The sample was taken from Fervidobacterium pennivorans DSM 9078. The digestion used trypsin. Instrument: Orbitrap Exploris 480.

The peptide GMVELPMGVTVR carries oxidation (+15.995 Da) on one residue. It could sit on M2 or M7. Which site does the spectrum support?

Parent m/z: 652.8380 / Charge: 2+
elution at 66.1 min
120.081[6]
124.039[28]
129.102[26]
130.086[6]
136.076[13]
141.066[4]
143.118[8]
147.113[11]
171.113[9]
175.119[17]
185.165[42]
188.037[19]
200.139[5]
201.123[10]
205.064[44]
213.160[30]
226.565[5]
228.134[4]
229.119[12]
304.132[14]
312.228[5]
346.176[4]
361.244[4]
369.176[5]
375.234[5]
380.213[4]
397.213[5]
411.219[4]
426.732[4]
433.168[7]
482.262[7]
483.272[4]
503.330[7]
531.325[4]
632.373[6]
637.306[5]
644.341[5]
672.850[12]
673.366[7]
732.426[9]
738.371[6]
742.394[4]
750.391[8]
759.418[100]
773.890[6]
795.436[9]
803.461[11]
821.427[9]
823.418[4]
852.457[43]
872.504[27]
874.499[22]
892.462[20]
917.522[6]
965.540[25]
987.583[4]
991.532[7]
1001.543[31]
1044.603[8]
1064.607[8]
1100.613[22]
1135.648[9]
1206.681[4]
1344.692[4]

Compatible with b2 at 205.064, y7 at 759.418 and y9 at 1001.543: M2. Not compatible: M7. M2 is the site: GM[Oxidation]VELPMGVTVR.

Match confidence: 99%
Assignments:
* 141.066 = b2-CH4SO
* 175.119 = y1
* 205.064 = b2
* 304.132 = b3
* 369.176 = b4-CH4SO
* 375.234 = y3
* 380.213 = y7^2
* 482.262 = b5-CH4SO
* 531.325 = y5
* 742.394 = y7-NH3
* 759.418 = y7
* 872.504 = y8
* 1001.543 = y9
* 1100.613 = y10
Another precursor seems to contribute: VQHASNLAAVIGYELSKR (3+, m/z 652.69): b2 228.134, y4 503.330, y5 632.373, b6 637.306, b7 750.391, y6 795.436, b8 821.427, y7 852.457, b9 892.462, y8 965.540, b10 991.532, y9 1064.607, y10 1135.648, y11 1206.681